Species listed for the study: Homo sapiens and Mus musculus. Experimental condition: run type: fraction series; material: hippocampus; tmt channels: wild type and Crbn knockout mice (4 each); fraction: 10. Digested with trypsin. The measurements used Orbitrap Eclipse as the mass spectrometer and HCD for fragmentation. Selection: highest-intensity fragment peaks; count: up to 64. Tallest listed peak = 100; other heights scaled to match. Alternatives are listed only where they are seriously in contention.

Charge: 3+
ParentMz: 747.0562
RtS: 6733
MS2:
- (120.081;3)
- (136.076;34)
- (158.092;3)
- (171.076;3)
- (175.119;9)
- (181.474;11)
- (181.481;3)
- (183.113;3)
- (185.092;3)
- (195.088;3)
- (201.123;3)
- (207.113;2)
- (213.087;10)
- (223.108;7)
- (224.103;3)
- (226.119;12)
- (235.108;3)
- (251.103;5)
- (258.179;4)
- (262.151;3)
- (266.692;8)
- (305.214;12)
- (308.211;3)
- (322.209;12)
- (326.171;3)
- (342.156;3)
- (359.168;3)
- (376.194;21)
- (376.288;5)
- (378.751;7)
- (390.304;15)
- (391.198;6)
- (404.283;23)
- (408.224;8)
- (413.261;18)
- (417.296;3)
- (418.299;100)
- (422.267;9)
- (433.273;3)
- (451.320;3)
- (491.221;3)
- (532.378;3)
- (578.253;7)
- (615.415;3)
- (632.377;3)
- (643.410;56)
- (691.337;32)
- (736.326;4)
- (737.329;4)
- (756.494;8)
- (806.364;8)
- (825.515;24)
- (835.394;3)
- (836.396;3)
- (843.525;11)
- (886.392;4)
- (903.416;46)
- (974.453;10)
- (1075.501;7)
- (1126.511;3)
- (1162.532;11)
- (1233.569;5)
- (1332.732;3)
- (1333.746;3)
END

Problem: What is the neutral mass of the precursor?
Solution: Computed: 2238.147 Da. Method: (m/z − 1.00728) × 3.

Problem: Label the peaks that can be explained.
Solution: 418.299 b1+ | 643.410 b3+ | 903.416 y8+ | 136.076 Y immonium | 691.337 y6+ | 825.515 b5-H2O+ | 376.194 y3+ | 390.304 a1+ | 226.119 int PQ | 305.214 whole tag | 843.525 b5+ | 1162.532 y11+ | 213.087 int PD | 974.453 y9+ | 175.119 y1+ | 756.494 b4+ | 806.364 y7+ | 223.108 int SY-CO | 1075.501 y10+ | 578.253 y5+ | 1233.569 y12+ | 251.103 int SY | 886.392 y8-NH3+ | 185.092 int PD-CO | 615.415 a3+ | 235.108 int YA | 262.151 y2+ | 158.092 y1-NH3+ | 326.171 int PDL | 359.168 y3-NH3+ | 201.123 int IS | 183.113 int IS-H2O | 491.221 y4+ | 207.113 int YA-CO

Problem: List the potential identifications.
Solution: [+304.2071]-IPQISYASTAPDLSDNSR (prob. 99%)

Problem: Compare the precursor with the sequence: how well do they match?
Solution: Calculated m/z 747.0557 implies an error of +0.7 ppm.

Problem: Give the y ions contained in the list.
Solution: y1, y2, y3, y4, y5, y6, y7, y8, y9, y10, y11 and y12.

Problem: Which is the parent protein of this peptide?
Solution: Metabotropic glutamate receptor 4 (GRM4, Q14833, Homo sapiens), residues 174 to 191 (other genes whose proteins hold it: 1).